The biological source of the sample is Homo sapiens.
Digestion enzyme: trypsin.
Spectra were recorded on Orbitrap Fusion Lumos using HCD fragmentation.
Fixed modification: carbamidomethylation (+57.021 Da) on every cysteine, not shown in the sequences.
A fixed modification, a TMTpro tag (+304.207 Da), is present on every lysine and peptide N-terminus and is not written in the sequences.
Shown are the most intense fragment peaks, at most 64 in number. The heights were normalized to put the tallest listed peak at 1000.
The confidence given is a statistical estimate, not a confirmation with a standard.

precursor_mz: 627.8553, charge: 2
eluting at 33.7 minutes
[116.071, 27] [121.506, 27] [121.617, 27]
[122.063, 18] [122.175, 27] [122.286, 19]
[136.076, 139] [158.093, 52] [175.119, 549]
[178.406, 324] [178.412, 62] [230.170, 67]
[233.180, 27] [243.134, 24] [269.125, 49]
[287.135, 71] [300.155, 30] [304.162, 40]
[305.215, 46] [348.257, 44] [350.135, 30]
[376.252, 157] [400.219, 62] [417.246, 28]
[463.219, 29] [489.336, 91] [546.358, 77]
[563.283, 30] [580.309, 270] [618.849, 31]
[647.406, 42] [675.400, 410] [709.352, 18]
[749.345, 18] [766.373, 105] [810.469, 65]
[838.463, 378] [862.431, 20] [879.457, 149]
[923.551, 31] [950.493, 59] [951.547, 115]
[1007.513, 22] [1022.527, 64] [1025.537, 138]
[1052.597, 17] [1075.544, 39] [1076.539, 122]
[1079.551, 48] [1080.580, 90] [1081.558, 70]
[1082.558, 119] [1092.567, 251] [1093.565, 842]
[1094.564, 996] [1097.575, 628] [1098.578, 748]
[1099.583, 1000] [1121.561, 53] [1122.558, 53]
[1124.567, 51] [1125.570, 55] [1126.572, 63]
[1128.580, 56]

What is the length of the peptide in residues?
Residues: 8.

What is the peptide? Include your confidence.
ALGEYLER
Reliability: secure, 99%
Competing matches: none

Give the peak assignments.
* 136.076 = imm Y
* 158.093 = y1-NH3
* 175.119 = y1
* 287.135 = y2-NH3
* 300.155 = internal LGE
* 304.162 = y2
* 305.215 = whole tag
* 348.257 = a1
* 350.135 = internal GEY
* 376.252 = b1
* 400.219 = y3-NH3
* 417.246 = y3
* 463.219 = internal LGEY
* 489.336 = b2
* 546.358 = b3
* 563.283 = y4-NH3
* 580.309 = y4
* 618.849 = precursor-H2O++
* 647.406 = a4
* 675.400 = b4
* 709.352 = y5
* 749.345 = y6-NH3
* 766.373 = y6
* 810.469 = a5
* 838.463 = b5
* 862.431 = y7-NH3
* 879.457 = y7
* 923.551 = a6
* 951.547 = b6

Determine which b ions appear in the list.
b1, b2, b3, b4, b5 and b6.

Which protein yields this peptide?
Cytoplasmic dynein 1 heavy chain 1 (DYNC1H1, Q14204), residues 1614 to 1621.